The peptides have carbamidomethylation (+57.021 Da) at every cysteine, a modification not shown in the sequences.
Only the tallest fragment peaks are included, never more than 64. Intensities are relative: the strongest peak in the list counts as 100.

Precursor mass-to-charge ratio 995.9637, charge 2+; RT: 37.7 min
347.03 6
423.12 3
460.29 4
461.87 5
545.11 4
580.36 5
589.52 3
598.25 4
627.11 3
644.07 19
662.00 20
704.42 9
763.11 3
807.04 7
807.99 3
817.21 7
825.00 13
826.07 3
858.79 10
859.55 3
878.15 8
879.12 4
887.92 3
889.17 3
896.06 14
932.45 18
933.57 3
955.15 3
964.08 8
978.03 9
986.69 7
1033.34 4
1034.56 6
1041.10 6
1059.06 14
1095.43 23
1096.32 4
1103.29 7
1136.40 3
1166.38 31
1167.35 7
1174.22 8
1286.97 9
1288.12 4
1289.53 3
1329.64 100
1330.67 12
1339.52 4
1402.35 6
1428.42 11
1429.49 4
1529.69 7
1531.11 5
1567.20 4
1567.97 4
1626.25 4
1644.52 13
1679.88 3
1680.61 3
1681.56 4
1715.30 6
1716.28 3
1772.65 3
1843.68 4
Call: AM[+15.9949]GADTVYAYDIDEIATR, probability 0.99
Mods: oxidation on M2; Intensity explained: 75%; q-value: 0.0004; Source protein: Ribosomal protein L11 methyltransferase (prmA, A0A2T5IKE9); Taxon: Trichococcus patagoniensis; Residues whose order the peaks leave open: A1-M2, A4-D5, I15-R18
Assignments: 460.29 y4, 704.42 y6, 817.21 y7, 932.45 y8, 1095.43 y9, 1166.38 y10, 1329.64 y11, 1428.42 y12, 1529.69 y13, 858.79 y15^2, 1772.65 y16, 461.87 b5, 662.00 b7, 825.00 b8, 896.06 b9, 1059.06 b10, 1174.22 b11, 1402.35 b13, 545.11 b6-H2O, 644.07 b7-H2O, 807.04 b8-H2O, 878.15 b9-H2O, 1041.10 b10-H2O, 1644.52 y14 or b15, 986.69 precursor-H2O^2, 807.99 b8-H2O isotope, 826.07 b8 isotope, 879.12 b9-H2O isotope, 933.57 y8 isotope, 1096.32 y9 isotope, 1167.35 y10 isotope, 1330.67 y11 isotope, 1429.49 y12 isotope

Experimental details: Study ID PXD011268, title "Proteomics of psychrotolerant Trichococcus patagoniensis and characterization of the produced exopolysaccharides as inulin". Material from Trichococcus patagoniensis was analysed. Recorded for this sample: strain: DSM 18806T; material: cells; treatment: growth at 30 °C; extract: French press lysate, in-gel tryptic digest; fraction: gel slice c. The peptides come from proteins digested with trypsin. MS/MS on LTQ Orbitrap, fragmentation by CID. Fragment m/z values are accurate only to about 0.5.